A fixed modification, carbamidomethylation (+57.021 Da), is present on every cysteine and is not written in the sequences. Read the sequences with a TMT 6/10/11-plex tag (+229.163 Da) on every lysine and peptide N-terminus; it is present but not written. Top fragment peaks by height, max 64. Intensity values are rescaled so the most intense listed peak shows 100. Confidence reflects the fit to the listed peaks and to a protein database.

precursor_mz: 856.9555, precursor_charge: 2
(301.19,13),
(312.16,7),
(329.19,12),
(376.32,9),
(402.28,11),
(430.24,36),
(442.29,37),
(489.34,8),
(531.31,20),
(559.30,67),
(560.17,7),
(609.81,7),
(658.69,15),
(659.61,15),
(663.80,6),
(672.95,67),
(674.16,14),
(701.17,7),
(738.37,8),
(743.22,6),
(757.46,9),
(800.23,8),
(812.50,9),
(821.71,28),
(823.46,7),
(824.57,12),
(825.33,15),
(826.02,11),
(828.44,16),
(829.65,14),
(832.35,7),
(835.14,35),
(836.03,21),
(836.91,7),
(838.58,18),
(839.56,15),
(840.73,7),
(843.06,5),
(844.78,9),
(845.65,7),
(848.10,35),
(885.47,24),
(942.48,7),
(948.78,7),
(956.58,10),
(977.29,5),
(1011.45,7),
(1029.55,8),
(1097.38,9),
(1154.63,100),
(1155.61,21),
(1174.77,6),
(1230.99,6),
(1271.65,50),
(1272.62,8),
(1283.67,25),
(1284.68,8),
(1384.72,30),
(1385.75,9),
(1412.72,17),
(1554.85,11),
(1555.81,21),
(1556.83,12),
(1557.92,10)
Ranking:
1) AEEPTAGGSLELPGR | almost certain, 99%
Calculated mass: 1711.8944 Da
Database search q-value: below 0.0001
From protein: Tyrosine-protein kinase receptor TYRO3 (TYRO3, Q06418)
Organism: Homo sapiens
Annotated peaks: y3+ at 329.19 | y4+ at 442.29 | y10+ at 956.58 | y12+ at 1154.63 | y13+ at 1283.67 | y14+ at 1412.72 | b1+ at 301.19 | b2+ at 430.24 | b3+ at 559.30 | b5+ at 757.46 | b8+ at 942.48 | b9+ at 1029.55 | b11+ at 1271.65 | b12+ at 1384.72 | y3-NH3+ at 312.16 | b9-H2O+ at 1011.45 | a2+ at 402.28 | a3+ at 531.31 | b6+ or y8+ at 828.44 | y9+ or b7+ at 885.47 | precursor-H2O++ at 848.10 | b3+ M+1 at 560.17 | y12+ M+1 at 1155.61 | b11+ M+1 at 1272.62 | y13+ M+1 at 1284.68 | b12+ M+1 at 1385.75

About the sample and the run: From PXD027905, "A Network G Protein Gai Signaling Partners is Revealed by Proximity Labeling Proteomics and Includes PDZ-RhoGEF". The sample was taken from Homo sapiens. The digest was prepared with trypsin. Run on Orbitrap Fusion, fragmented with CID. The fragment scans are low resolution (about ±0.5 m/z).